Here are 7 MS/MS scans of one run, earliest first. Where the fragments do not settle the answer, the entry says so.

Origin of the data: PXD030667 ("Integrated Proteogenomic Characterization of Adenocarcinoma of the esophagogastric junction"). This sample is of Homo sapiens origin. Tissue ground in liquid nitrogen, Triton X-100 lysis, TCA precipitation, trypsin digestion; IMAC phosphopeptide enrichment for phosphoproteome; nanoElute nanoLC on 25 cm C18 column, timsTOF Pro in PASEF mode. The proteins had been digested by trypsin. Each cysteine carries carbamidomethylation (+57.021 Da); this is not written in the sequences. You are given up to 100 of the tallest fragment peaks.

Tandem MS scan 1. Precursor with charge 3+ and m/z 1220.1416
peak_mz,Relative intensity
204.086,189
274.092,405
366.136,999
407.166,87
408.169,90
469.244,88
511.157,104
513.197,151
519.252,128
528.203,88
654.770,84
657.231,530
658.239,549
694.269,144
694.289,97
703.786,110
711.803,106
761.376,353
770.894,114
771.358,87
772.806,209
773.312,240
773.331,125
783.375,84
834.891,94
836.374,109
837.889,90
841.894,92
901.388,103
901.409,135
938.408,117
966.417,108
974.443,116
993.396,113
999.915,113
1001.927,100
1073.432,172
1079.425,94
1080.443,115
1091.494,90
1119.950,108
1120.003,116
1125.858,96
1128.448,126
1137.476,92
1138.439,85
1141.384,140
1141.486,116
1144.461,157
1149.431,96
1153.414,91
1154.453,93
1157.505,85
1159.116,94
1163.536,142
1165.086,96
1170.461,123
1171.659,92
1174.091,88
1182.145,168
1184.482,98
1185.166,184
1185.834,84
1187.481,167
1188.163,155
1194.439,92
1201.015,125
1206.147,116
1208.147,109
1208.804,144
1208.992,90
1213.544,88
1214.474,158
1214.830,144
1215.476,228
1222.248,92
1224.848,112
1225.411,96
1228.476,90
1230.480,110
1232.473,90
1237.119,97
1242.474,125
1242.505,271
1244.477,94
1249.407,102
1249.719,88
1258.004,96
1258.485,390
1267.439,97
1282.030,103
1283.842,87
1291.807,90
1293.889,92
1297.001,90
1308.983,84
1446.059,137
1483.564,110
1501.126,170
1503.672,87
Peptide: EEGSQLENGEAPEENENEESAGTDS[Phospho]GQELGSEAR [uncertain]
Matched peaks:
513.20,b5-H2O
519.25,y5
761.38,y7
772.81,y15++
773.31,y15++ 13C
773.33,b7
1073.43,b10
1080.44,y20++
1144.46,b11
1187.48,parent-H3PO4+++
1208.99,y23-H3PO4++
1214.47,parent-NH3+++
1228.48,y11
1258.00,y23++

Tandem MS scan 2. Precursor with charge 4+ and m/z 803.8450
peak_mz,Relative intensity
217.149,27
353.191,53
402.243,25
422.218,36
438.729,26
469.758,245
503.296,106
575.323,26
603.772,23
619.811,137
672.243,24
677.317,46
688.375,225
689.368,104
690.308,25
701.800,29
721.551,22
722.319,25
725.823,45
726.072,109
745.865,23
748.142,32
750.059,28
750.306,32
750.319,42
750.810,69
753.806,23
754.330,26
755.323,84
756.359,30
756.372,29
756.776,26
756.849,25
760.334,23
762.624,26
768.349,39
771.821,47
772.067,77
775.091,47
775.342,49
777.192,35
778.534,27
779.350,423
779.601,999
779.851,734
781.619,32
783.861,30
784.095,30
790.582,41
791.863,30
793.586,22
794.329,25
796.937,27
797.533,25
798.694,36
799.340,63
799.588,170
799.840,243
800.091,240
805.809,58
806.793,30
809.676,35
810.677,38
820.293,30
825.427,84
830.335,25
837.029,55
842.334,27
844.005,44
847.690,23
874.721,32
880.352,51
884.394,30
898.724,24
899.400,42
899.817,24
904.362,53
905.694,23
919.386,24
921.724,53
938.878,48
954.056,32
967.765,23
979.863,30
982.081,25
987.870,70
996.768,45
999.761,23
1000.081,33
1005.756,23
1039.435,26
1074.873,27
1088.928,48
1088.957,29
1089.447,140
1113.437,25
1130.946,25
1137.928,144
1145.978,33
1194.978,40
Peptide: KSHS[Phospho]ANDSEEFFREDDGGADLHNATNLR [favoured] / KS[Phospho]HSANDSEEFFREDDGGADLHNATNLR [outside chance]
The peaks do not settle the modification site.
Matched peaks for the leading candidate:
353.19,b3
402.24,y3
422.22,b4-H3PO4
469.76,y8++
503.30,y4
619.81,y12++
677.32,y13++
688.38,y6
722.32,b7-H3PO4
725.82,y14-H2O++
750.06,y26++++
750.31,y26++++ 13C
771.82,y27++++
772.07,y27++++ 13C
779.35,parent-H3PO4++++
779.60,parent-H3PO4++++ 13C
779.85,parent-H3PO4++++ 13C2
799.34,parent-H2O++++
799.59,parent-NH3++++
799.84,parent-NH3++++ 13C
800.09,parent-NH3++++ 13C2
820.29,b7
825.43,y7
842.33,b22+++
874.72,y23+++
880.35,b23+++
938.88,b16-H3PO4++
954.06,y25+++
987.87,b16++
1088.93,b20-H3PO4++
1137.93,b20++

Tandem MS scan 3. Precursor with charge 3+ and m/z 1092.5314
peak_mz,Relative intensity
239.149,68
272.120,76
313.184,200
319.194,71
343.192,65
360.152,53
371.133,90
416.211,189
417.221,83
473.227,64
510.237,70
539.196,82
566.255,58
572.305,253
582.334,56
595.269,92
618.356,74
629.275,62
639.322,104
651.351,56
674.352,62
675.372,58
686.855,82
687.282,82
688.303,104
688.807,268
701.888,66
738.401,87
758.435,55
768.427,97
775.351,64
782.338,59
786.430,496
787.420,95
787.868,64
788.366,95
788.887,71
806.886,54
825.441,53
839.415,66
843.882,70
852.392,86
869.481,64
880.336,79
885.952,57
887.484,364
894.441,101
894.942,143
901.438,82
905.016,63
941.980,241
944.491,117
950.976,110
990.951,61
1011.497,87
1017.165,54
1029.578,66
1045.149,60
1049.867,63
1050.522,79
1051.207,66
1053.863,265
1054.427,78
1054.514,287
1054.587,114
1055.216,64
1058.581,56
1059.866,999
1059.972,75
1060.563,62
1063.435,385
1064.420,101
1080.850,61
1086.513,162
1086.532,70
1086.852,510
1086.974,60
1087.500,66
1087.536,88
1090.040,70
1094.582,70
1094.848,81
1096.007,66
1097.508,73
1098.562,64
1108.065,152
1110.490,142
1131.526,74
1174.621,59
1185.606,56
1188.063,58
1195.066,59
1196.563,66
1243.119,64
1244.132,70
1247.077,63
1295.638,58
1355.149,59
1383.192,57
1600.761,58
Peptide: KATDGVTLTGINQTGDQSLPSKPSSVS[Phospho]SYEK [uncertain] / KATDGVTLTGINQTGDQSLPSKPSSVSS[Phospho]YEK [outside chance] / KATDGVTLTGINQTGDQSLPSKPSS[Phospho]VSSYEK [outside chance] / KATDGVTLTGINQTGDQSLPSKPS[Phospho]SVSSYEK [outside chance]
The peaks do not settle the modification site.
Matched peaks for the leading candidate:
272.12,int. DGV
313.18,int. PSK
416.21,b4
473.23,b5
572.31,b6
595.27,y5-H3PO4
639.32,y12-H3PO4++
688.30,y12++
758.44,a8
768.43,b8-H2O
786.43,b8
788.37,y14++
843.88,y15-NH3++
852.39,y15++
869.48,b9-H2O
887.48,b9
894.44,b18++
894.94,b18++ 13C
941.98,b19-H2O++
944.49,b10
950.98,b19++
1059.87,parent-H3PO4+++
1063.44,y9
1086.53,parent-H2O+++
1086.85,parent-NH3+++
1098.56,b22-NH3++
1195.07,y22++
1196.56,y23-H3PO4++

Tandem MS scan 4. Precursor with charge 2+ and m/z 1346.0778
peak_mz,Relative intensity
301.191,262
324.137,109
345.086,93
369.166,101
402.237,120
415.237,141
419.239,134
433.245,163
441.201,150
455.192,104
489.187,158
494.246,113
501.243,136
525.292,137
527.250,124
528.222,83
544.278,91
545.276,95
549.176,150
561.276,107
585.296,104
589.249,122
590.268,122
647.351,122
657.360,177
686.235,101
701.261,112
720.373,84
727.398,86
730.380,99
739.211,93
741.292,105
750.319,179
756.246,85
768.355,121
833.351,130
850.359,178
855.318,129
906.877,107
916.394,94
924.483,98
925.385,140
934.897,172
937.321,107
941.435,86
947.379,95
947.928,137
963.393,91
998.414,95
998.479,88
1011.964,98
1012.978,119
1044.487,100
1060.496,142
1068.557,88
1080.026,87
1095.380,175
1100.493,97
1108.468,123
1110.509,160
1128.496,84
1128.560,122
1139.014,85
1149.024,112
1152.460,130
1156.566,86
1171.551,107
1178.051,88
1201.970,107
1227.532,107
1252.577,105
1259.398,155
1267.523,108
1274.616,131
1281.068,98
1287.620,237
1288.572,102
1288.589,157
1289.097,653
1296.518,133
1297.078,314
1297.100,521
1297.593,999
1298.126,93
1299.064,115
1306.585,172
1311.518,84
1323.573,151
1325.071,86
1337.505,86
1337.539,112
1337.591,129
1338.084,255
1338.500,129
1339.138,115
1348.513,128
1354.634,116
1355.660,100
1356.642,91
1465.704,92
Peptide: T[Phospho]HTDSSEKELEPEAAEEALENGPK [outside chance] / THTDS[Phospho]SEKELEPEAAEEALENGPK [outside chance] / THTDSS[Phospho]EKELEPEAAEEALENGPK [outside chance]
The peaks do not settle the modification site.
Matched peaks for the leading candidate:
301.19,y3
415.24,y4
527.25,y5-NH3
544.28,y5
657.36,y6
1110.51,b10-H3PO4
1128.56,y11
1178.05,y22-H2O++
1297.10,parent-H3PO4++
1297.59,parent-H3PO4++ 13C
1337.54,b11
1337.59,parent-NH3++
1338.08,parent-NH3++ 13C
1354.63,y13
1465.70,y14-H2O

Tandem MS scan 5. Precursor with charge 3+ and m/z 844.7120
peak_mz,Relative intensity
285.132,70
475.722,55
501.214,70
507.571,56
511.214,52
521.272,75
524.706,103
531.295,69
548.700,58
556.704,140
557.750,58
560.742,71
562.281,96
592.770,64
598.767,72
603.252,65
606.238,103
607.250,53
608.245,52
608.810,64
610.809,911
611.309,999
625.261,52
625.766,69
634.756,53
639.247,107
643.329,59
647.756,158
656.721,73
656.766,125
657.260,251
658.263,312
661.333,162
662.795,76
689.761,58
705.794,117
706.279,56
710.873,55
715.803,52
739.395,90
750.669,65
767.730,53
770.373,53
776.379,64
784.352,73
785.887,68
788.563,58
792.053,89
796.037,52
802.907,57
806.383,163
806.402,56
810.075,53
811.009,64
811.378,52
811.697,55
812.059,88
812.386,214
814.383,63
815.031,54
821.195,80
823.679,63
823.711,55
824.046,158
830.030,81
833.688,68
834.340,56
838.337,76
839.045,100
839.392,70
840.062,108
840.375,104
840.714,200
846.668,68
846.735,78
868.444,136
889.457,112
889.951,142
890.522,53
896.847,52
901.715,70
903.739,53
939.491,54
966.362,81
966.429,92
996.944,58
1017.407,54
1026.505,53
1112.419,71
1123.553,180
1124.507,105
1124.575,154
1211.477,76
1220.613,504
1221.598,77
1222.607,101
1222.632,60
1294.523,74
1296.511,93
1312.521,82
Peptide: FHDTSS[Phospho]PLM[Oxidation]VTPPSAEAHWAVR [favoured] / FHDTS[Phospho]SPLM[Oxidation]VTPPSAEAHWAVR [outside chance]
The peaks do not settle the modification site.
Matched peaks for the leading candidate:
285.13,b2
501.21,b4
531.30,y4
556.70,b9++
562.28,y10++
606.24,b10++
610.81,y11++
611.31,y11++ 13C
647.76,b11-H2O++
656.77,b11++
657.26,b6-H3PO4
661.33,y12++
710.87,y13++
739.40,y6
812.06,parent-H3PO4+++
812.39,parent-H3PO4+++ 13C
839.05,parent-NH3+++
868.44,y7
889.46,y16++
889.95,y16++ 13C
939.49,y8
1026.51,y9
1112.42,b9
1123.55,y10
1124.51,y20++
1211.48,b10
1220.61,y11
1294.52,b11-H2O
1312.52,b11

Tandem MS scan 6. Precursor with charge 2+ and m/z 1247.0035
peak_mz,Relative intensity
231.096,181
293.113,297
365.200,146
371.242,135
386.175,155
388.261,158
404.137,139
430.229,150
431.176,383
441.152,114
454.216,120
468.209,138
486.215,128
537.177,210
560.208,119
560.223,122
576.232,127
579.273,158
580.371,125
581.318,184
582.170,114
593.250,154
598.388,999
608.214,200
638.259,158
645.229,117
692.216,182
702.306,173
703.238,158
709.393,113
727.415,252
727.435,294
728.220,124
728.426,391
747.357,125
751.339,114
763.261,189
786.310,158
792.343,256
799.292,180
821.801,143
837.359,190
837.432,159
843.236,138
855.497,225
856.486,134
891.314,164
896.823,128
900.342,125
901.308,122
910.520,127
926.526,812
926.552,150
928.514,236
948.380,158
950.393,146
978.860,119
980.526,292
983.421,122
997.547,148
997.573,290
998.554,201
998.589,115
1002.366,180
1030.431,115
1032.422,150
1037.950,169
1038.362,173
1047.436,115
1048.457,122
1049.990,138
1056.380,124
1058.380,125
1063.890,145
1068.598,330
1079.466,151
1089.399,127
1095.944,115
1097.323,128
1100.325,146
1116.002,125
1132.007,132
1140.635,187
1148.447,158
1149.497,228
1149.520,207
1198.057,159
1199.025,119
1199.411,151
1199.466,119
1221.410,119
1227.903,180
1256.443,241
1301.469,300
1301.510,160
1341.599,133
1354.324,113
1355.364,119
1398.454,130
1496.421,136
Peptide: SDVEESDS[Phospho]S[Phospho]EEAAAAQEPLQLK [outside chance] / SDVEES[Phospho]DSS[Phospho]EEAAAAQEPLQLK [outside chance] / SDVEES[Phospho]DS[Phospho]SEEAAAAQEPLQLK [outside chance]
The peaks do not settle the modification site.
Matched peaks for the leading candidate:
388.26,y3
431.18,b4
560.22,b5
598.39,y5
727.44,y6
855.50,y7
926.53,y8
980.53,y9-NH3
997.57,y9
1047.44,y19-H3PO4++
1068.60,y10
1398.45,b13-H3PO4
1496.42,b13

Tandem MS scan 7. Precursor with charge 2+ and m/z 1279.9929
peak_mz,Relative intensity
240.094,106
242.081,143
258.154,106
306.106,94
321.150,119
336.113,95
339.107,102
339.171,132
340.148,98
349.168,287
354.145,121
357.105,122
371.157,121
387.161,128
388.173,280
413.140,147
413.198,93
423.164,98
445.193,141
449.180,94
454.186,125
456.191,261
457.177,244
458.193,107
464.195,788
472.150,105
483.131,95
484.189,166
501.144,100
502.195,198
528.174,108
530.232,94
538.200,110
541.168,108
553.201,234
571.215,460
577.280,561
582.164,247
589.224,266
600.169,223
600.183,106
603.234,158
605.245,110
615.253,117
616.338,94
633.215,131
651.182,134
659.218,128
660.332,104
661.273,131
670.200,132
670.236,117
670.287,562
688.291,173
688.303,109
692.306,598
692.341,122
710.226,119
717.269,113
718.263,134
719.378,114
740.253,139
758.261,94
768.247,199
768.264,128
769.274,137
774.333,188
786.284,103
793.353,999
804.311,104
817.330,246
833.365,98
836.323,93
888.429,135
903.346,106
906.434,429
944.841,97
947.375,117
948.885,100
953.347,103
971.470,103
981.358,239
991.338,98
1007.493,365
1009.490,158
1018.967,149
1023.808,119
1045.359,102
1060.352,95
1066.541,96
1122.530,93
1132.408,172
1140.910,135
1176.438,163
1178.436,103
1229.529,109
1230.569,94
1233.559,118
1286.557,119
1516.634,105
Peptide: VDS[Phospho]MSSVEEDDYDTLTDIDSDK [uncertain] / VDSMS[Phospho]SVEEDDYDTLTDIDSDK [uncertain]
The peaks do not settle the modification site.
Matched peaks for the leading candidate:
349.17,y3
445.19,int. SVEE
464.20,y4
502.20,b5-H3PO4
577.28,y5
582.16,b5-H2O
589.22,b6-H3PO4
600.17,b5
688.30,b7-H3PO4
692.31,y6
768.26,b7-H2O
786.28,b7
793.35,y7
817.33,b8-H3PO4
888.43,y8-H2O
906.43,y8
1007.49,y9
1122.53,y10
1176.44,b11-H3PO4